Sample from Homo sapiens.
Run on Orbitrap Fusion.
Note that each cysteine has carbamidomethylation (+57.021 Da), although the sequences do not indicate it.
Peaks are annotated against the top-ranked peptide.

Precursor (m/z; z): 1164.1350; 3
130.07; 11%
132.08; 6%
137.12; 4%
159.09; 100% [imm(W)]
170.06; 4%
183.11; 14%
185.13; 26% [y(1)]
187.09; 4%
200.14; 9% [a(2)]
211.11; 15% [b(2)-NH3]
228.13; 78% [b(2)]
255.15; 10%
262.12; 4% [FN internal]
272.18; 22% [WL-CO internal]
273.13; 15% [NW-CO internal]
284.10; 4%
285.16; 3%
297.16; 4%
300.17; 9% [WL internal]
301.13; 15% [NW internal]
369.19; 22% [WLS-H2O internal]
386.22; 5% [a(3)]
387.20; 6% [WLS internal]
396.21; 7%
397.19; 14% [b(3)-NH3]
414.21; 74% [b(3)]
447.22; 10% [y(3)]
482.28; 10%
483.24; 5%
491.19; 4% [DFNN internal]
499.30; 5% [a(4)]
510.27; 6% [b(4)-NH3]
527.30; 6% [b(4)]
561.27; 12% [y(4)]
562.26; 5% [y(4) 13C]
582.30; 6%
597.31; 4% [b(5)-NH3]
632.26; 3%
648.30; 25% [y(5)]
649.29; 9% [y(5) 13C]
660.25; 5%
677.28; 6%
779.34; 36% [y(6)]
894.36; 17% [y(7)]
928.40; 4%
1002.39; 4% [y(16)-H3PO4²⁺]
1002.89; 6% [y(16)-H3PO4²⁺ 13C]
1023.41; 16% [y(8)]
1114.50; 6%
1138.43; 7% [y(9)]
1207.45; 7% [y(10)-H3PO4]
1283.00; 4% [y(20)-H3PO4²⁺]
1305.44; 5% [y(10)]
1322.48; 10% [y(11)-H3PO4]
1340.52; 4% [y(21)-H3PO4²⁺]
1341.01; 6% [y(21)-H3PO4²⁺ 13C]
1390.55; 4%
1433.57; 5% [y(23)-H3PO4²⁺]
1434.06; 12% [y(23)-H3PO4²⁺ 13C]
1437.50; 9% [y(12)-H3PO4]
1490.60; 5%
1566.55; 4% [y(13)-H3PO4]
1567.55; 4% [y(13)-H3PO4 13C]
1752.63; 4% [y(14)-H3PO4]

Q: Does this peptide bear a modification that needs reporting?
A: Yes, it is modified: a heavy SILAC label on K12, phosphorylation on S18 and a heavy SILAC label on R27.

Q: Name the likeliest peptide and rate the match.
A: {"LNWLSVDFNNWK[+8.0142]DWEDDS[+79.9663]DEDMSNFDR[+10.0083]": "almost certain, 99%"}